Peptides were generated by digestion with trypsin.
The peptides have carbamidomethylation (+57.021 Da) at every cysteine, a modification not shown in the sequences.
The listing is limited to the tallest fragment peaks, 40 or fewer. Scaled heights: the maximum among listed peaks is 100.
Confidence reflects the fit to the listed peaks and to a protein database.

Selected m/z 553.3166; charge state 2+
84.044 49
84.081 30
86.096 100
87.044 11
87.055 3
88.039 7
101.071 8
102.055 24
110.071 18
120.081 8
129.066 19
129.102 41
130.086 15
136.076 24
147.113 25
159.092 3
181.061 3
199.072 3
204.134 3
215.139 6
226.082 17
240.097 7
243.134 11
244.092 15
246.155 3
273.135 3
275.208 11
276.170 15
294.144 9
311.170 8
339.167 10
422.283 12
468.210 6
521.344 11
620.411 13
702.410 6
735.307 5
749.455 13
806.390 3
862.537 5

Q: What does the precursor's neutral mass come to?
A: Computed: 1104.619 Da. Method: (m/z − 1.00728) × 2.

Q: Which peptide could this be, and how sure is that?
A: ENLEVVFKK (confident, 99%)

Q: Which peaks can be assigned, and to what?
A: y1+ +K = 147.113 | y2+ +K = 275.208 | y4+ +VF = 521.344 | y5+ +V = 620.411 | y6+ +E = 749.455 | y7+ +L = 862.537 | b2+ +EN = 244.092 | y1-H2O+ = 129.102 | y1-NH3+ = 130.086 | b2-H2O+ = 226.082 | b3-H2O+ = 339.167 | b4-H2O+ = 468.210 | a1+ = 102.055 | LE-CO internal = 215.139 | LE internal = 243.134 | FK internal = 276.170 | E-H2O immonium = 84.044 | K-NH3 immonium = 84.081 | L/I immonium = 86.096 | N immonium = 87.055 | F immonium = 120.081

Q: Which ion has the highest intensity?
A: m/z 86.096 is labelled L/I immonium, which refers to the immonium ion of leucine or isoleucine.